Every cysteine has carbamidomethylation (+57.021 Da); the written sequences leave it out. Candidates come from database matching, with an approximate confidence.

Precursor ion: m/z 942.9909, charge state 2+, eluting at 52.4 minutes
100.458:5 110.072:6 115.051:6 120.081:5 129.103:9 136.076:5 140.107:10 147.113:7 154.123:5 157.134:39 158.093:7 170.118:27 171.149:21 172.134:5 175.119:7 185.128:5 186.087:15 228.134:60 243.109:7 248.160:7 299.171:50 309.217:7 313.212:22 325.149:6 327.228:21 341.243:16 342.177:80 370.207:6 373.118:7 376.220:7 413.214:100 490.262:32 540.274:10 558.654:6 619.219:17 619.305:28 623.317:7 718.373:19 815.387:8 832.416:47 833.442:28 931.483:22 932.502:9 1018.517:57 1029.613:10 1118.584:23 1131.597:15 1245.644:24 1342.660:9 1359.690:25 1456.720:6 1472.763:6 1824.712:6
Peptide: [+43.0058]-ALNALNNLSVNVENQTK
Conf.: 85%
Mods: carbamylation on the N-terminus
Theoretical neutral mass: 1883.9701 Da
Error: -1.5 ppm
Share of listed intensity explained: 70%
Bond coverage: 16 of 16
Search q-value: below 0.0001
Protein: Armadillo repeat-containing protein 10 (Armc10, Q9D0L7)
Measured neutral mass: 1883.967 Da
Fragment ions: 147.113 -> y_1, 248.160 -> y_2, 376.220 -> y_3, 490.262 -> y_4, 619.305 -> y_5, 718.373 -> y_6, 832.416 -> y_7, 931.483 -> y_8, 1018.517 -> y_9, 1131.597 -> y_10, 1245.644 -> y_11, 1359.690 -> y_12, 1472.763 -> y_13, 115.051 -> b_1, 228.134 -> b_2, 342.177 -> b_3, 413.214 -> b_4, 129.103 -> y_1-H2O, 815.387 -> y_7-NH3, 1342.660 -> y_12-NH3, 325.149 -> b_3-NH3, 157.134 -> int(AL-CO), 158.093 -> int(NA-CO), 185.128 -> int(AL), 186.087 -> int(NA), 243.109 -> int(NQ), 299.171 -> int(LNA)

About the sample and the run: In terms of species, the sample is from Mus musculus. The sample: strain: NIH3T3; material: cell lysate; extract: biotinylated 20(S)-hydroxycholesterol probe pulldown. Digestion: trypsin. Ions fragmented via HCD.